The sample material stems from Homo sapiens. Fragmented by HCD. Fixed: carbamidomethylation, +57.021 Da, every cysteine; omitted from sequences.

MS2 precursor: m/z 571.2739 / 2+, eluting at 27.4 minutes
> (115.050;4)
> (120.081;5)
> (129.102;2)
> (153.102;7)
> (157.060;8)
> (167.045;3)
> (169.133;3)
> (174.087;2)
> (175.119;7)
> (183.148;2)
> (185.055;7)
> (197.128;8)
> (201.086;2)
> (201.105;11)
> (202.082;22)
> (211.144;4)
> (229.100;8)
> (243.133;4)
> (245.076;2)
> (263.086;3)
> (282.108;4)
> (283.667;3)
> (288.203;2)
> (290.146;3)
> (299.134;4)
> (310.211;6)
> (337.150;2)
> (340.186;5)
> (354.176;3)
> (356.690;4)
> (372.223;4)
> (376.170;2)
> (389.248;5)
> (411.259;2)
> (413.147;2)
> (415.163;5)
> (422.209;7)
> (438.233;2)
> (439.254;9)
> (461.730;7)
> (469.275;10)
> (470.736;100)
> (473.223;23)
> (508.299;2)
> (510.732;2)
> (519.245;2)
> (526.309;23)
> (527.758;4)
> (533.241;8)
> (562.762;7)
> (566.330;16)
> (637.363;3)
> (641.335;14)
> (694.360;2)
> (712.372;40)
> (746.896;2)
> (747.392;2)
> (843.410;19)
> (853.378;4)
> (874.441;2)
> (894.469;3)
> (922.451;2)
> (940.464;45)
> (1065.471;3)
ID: SNPMADHTLR
ID confidence: 99%
Modifications: none
Molecular formula: C46H76N16O16S
Precursor error: -1.2 ppm
Backbone bonds with an ion: 9 of 9
Precursor neutral mass: 1140.533 Da
Peak assignments: 175.12 (y1), 288.20 (y2), 389.25 (y3), 526.31 (y4), 641.34 (y5), 712.37 (y6), 356.69 (y6²⁺), 843.41 (y7), 422.21 (y7²⁺), 940.46 (y8), 470.74 (y8²⁺), 527.76 (y9²⁺), 202.08 (b2), 299.13 (b3), 372.22 (y3-NH3), 508.30 (y4-H2O), 694.36 (y6-H2O), 922.45 (y8-H2O), 461.73 (y8-H2O²⁺), 519.25 (y9-NH3²⁺), 185.06 (b2-NH3), 282.11 (b3-NH3), 413.15 (b4-NH3), 174.09 (a2), 562.76 (parent-NH3²⁺), 201.11 (int PM-CO), 229.10 (int PM), 415.16 (int PMAD)